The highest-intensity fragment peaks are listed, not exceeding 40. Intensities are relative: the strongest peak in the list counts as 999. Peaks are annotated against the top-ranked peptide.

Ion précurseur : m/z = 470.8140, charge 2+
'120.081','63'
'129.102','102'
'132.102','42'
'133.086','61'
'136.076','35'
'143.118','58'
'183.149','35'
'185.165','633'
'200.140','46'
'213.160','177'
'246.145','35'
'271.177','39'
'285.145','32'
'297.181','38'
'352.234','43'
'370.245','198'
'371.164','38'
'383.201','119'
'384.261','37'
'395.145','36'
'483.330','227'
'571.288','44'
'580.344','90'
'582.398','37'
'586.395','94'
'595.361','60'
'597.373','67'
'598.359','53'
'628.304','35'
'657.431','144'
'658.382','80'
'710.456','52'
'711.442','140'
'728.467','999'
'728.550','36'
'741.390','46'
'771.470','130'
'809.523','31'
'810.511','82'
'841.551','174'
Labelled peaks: 132.10 y1, 246.15 y2, 586.40 y5, 657.43 y6, 728.47 y7, 841.55 y8, 213.16 b2, 483.33 b5, 582.40 b6, 809.52 b8, 711.44 y7-NH3, 185.17 a2, 200.14 int. AK, 271.18 int. AAK, 370.25 int. AAKV, 384.26 int. LAAK
Interpretation: VLAAKVLNL [near certain]
Formula: C44H81N11O11; Precursor mass error: +1.9 ppm; Share of listed intensity explained: 68%; Bonds covered: 8 of 8; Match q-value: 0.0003; From protein: Monoglyceride lipase (MGLL, Q99685); Protein positions: 161-169; Species: Homo sapiens; Residues whose order the peaks leave open: none

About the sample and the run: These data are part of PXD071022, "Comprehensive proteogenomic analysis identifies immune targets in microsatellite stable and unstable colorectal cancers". Origin (species): Homo sapiens. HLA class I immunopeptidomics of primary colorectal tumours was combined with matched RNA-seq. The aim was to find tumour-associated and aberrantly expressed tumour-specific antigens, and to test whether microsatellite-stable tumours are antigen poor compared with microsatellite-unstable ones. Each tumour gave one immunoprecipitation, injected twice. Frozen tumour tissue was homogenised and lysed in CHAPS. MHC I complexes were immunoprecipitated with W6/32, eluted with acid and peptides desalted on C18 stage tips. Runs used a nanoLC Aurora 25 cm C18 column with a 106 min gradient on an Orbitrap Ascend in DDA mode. Recorded for this sample: material: primary tumor tissue (colon); clinical group: colorectal adenocarcinoma; extract: HLA class I peptides (W6/32 immunoprecipitation). No protease was added before measurement. Source instrument: Orbitrap Ascend.